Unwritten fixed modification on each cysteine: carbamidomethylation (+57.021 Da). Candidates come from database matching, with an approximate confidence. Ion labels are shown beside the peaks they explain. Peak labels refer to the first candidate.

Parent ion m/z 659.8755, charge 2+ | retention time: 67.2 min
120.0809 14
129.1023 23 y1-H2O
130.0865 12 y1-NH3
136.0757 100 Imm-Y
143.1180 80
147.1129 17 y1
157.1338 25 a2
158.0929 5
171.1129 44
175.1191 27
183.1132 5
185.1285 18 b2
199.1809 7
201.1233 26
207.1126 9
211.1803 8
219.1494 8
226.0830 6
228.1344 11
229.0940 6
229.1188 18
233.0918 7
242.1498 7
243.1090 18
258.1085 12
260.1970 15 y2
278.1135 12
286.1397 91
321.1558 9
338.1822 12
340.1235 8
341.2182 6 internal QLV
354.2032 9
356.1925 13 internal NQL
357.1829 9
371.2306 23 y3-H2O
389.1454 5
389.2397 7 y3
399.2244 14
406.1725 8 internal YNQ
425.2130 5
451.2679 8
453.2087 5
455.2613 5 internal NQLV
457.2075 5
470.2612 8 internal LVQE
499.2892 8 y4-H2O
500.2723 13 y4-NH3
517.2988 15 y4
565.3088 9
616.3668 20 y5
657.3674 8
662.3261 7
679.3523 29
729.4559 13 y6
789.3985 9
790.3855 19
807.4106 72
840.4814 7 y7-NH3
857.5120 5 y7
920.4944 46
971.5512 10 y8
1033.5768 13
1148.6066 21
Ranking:
1) LAYNQLVQEIK (90%)
PTMs: none | Monoisotopic mass: 1317.7293 Da | Matched intensity: 33% | Backbone bonds with an ion: 9 of 10 | Taxon: Treponema denticola | Measured neutral mass: 1317.736 Da

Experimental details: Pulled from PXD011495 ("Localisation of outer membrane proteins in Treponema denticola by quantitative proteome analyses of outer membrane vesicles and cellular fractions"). organism=Treponema denticola ATCC 35405. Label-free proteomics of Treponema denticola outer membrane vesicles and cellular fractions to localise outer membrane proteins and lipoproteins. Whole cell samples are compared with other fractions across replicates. The proteins were cleaved with trypsin. Acquisition instrument: Q Exactive.